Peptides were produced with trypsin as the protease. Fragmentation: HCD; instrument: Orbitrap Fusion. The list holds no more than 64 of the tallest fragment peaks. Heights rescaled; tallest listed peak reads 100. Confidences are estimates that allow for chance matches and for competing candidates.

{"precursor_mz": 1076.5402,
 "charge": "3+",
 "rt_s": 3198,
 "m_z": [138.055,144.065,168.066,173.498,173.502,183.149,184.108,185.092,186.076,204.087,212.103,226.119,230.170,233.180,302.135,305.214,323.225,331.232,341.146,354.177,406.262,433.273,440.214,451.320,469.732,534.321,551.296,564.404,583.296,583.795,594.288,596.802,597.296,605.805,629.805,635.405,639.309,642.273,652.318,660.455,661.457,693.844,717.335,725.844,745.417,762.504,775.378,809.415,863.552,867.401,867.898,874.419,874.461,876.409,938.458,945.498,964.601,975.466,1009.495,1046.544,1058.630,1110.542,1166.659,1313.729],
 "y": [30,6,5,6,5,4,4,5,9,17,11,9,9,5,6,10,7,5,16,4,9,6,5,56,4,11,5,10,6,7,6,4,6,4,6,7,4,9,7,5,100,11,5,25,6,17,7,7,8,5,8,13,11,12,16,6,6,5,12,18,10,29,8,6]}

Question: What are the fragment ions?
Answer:
| m/z | ion |
|---|---|
| 302.135 | internal-VSD |
| 305.214 | whole tag |
| 331.232 | y3++ |
| 406.262 | b1+ |
| 451.320 | y1+ |
| 534.321 | b2+ |
| 564.404 | y2+ |
| 661.457 | y3+ |
| 745.417 | b4-CH4SO+ |
| 762.504 | y4+ |
| 809.415 | b4+ |
| 863.552 | y5+ |
| 874.461 | b5-CH4SO+ |
| 938.458 | b5+ |
| 945.498 | b6-CH4SO+ |
| 964.601 | y6+ |
| 1009.495 | b6+ |
| 1166.659 | y8+ |
| 1313.729 | y9+ |

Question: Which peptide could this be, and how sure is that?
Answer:
1. [+304.2071]-TQM[+15.9949]QEAM[+15.9949]TQEVSDVFSDTTTPIK[+304.2071], 98%

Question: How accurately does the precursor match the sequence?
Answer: Theoretical m/z = 1076.5363, thus error = +3.6 ppm.